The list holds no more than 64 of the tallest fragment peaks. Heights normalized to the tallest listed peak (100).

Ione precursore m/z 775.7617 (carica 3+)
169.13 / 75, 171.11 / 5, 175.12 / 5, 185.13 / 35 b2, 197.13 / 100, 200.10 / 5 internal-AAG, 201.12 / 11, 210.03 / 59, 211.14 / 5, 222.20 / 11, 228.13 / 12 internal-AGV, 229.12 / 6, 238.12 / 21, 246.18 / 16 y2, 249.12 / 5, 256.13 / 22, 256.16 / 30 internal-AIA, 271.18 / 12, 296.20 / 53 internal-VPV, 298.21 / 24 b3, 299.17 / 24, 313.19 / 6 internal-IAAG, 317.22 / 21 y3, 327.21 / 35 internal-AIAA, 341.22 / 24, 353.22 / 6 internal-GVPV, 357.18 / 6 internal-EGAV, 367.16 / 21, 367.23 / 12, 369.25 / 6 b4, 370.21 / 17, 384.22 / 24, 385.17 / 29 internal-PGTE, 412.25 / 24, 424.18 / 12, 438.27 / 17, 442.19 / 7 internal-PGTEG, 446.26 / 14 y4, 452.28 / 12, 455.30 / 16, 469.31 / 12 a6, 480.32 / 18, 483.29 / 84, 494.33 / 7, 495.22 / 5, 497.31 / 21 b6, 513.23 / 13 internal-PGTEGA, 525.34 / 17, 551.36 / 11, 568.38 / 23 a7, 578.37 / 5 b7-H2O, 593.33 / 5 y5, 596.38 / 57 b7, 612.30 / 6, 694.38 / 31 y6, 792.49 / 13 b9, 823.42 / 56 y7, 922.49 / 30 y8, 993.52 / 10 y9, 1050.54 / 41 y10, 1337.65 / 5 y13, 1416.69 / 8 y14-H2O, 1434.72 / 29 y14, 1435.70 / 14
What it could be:
1. LAIAAGVPVVPGTEGAVETFEAVK (prob. 99%)
PTMs: none; Elemental formula: C106H173N25O33; Calculated mass: 2324.2628 Da; Error: +0.2 ppm; Explained intensity: 49%; Measured neutral mass: 2324.263 Da; Stretches of unproven order: L1-A2, A5-G6, P8-V9, G12-E14, V23-K24

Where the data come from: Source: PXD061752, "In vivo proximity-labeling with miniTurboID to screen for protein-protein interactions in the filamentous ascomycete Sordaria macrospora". Organism(s): Sordaria macrospora. Conditions of this sample: material: mycelium, biotin affinity-enriched proteins; medium: Biomalt maize medium. Peptides were produced with trypsin as the protease. The data come from Q Exactive HF. The software merged each recognised isotope cluster into one peak at charge 1.